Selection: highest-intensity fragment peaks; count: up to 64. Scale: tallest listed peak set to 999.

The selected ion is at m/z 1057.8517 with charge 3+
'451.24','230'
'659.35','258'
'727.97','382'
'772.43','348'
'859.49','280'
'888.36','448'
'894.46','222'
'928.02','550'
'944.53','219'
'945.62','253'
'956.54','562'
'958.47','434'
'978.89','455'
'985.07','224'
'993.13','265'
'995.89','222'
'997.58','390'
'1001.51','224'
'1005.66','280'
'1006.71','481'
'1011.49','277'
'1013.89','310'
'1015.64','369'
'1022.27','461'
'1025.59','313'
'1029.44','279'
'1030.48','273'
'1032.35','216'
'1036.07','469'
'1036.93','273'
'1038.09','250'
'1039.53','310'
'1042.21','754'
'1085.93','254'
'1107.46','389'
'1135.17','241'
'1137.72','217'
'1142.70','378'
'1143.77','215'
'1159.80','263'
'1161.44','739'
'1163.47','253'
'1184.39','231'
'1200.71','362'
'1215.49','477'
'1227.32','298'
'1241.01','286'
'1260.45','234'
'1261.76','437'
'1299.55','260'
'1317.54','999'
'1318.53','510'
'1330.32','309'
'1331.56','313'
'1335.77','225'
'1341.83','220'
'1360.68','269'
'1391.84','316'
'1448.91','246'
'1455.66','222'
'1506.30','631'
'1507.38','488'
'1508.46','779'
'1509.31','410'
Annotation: 888.36 [y(8)], 1001.51 [y(9) +I], 1161.44 [y(10) +C[Carbamidomethyl]], 1260.45 [y(11) +V], 1317.54 [y(12) +G], 727.97 [y(13)^2+ +H], 978.89 [y(18)^2+], 1107.46 [y(21)^2+ +GAE], 1200.71 [y(22)^2+ +W], 772.43 [b(4)], 958.47 [b(5) +W], 1015.64 [b(6) +G], 1215.49 [b(8) +AE], 859.49 [b(13)^2+], 928.02 [b(14)^2+ +H], 956.54 [b(15)^2+ +G], 1085.93 [b(17)^2+ +VC[Carbamidomethyl]], 1142.70 [b(18)^2+ +I], 1391.84 [b(23)^2+], 1448.91 [b(24)^2+ +N], 659.35 [b(3) or y(12)^2+], 1299.55 [b(21)^2+ or y(12)-H2O], 1318.53 [y(12) M+1]
Call: [TMTpro]-PAWLWGAEMGANEHGVC[Carbamidomethyl]IANEAINTR
Conf.: 99%
PTMs: a TMTpro tag on the N-terminus and carbamidomethylation on C17 | Molecular formula: C132[13C]7H212N38[15N]2O41S2 | Calculated monoisotopic mass: 3170.5351 Da | Taxon: Homo sapiens | Measured neutral mass: 3170.533 Da | Residues whose order the peaks leave open: P1-L4, A7-E8, M9-E13, A19-I23, T25-R26

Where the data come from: Sample: Homo sapiens. Experimental condition: material: retina (macular punch inferior to fovea); mixed in multiplex: post-mortem interval 12 h and 18 h, 7 donors; fraction: high pH fraction 31% acetonitrile. Digestion: trypsin. Which instrument and fragmentation? Orbitrap Eclipse and CID. Fragment tolerance: 0.5 m/z.